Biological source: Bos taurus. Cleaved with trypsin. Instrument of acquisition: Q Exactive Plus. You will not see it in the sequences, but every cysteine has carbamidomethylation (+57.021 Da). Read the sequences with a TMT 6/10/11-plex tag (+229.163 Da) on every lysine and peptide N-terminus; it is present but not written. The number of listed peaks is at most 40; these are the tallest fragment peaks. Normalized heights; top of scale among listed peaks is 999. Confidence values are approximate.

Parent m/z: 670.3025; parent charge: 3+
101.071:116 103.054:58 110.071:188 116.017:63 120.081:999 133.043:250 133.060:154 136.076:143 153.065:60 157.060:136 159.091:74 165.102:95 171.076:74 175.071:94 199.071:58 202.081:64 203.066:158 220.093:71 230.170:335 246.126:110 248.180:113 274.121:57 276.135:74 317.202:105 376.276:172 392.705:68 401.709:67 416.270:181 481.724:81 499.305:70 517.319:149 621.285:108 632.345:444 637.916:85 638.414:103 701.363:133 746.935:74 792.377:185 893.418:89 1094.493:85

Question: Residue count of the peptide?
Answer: 15 residues.

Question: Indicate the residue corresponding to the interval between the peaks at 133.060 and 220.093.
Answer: The gap equals 87.033 and corresponds to serine (S), which has a residue mass of 87.032.

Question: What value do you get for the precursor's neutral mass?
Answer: Applying (m/z − 1.00728) × 3 yields 2007.886 Da.

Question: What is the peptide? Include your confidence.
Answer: SVTDCTSNFCLFQSN
Match confidence: 99%

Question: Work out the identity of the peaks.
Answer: {"y1": 133.060, "y2": 220.093, "b1": 317.202, "b2": 416.270, "b3": 517.319, "b4": 632.345, "b5": 792.377, "b6": 893.418, "b8": 1094.493, "y2-H2O": 202.081, "y2-NH3": 203.066, "b3-H2O": 499.305, "int CL-CO": 246.126, "int CL": 274.121, "int FQ": 276.135, "imm Q": 101.071, "imm F": 120.081, "imm C(cam)": 133.043, "cleaved tag": 230.170}

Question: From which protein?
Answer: Serotransferrin (TF, Q29443), residues 637 to 651.

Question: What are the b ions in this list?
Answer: b1, b2, b3, b4, b5, b6 and b8.